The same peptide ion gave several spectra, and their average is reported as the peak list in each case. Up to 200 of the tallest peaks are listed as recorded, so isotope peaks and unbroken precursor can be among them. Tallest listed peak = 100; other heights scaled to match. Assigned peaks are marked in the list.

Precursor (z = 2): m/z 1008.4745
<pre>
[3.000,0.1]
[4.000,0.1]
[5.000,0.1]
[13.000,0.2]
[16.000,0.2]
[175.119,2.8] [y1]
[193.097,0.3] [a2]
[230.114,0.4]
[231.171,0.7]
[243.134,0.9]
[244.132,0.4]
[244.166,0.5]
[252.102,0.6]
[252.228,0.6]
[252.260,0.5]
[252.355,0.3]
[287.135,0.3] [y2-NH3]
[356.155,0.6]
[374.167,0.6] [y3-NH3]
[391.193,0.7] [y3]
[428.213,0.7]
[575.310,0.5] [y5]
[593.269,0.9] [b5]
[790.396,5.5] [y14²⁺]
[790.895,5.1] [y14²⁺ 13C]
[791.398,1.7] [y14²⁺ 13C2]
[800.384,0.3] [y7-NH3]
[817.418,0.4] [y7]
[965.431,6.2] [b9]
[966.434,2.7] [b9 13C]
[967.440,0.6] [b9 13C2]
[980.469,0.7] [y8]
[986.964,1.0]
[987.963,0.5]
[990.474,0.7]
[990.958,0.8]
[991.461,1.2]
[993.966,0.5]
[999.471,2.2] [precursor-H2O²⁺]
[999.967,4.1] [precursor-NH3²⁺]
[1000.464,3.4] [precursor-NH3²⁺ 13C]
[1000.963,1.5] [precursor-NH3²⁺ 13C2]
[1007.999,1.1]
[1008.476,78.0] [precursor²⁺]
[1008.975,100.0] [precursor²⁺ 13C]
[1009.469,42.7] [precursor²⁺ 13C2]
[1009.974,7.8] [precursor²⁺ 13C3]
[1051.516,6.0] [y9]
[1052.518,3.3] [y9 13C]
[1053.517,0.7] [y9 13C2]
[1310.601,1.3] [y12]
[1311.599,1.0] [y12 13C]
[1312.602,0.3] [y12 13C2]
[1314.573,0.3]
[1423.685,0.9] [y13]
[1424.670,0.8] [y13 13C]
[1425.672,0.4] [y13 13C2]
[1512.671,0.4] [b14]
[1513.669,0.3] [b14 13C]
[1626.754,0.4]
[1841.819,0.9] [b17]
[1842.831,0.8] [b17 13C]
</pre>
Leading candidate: GYTDRIGSDAYNQALSER, probability 99%
Formula: C84H130N26O32
Intensity explained: 96%
Order not fixed by the main ion series: G1-D4, G7-D9, N12-Q13, S16-E17

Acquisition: Sample species: Escherichia coli. Which fragmentation method? HCD.